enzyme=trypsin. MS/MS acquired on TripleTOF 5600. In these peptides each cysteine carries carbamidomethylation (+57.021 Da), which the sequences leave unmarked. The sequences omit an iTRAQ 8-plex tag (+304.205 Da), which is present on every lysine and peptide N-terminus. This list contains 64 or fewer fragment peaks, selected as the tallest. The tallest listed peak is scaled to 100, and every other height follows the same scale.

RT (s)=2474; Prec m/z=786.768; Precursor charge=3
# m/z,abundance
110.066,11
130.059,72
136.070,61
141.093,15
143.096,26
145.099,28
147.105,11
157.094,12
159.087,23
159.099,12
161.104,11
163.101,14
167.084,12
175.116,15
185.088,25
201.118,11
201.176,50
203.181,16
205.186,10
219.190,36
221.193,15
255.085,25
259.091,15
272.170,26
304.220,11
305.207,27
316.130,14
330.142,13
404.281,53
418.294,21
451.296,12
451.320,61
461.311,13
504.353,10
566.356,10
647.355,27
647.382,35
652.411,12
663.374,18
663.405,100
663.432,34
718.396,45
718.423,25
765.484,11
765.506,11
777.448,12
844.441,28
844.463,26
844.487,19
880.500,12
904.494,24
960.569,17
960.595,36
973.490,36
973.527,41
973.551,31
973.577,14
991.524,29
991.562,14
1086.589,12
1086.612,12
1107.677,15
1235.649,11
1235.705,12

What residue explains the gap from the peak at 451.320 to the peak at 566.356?
Taking the difference yields 115.036, in agreement with aspartate (D), residue mass 115.027.

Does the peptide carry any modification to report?
No modification to report.

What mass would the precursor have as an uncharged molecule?
(m/z − 1.00728) × 3 = 2357.282 Da.

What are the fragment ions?
451.320,y1
566.356,y2
663.405,y3
960.569,y6
404.281,b1
461.311,b2
647.355,b4
718.396,b5
904.494,b6
991.524,b7
1235.649,b9
973.490,b7-H2O
1086.589,b8-H2O
504.353,a3

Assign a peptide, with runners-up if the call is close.
VGADAWSLMYPSIPDK, probability 99%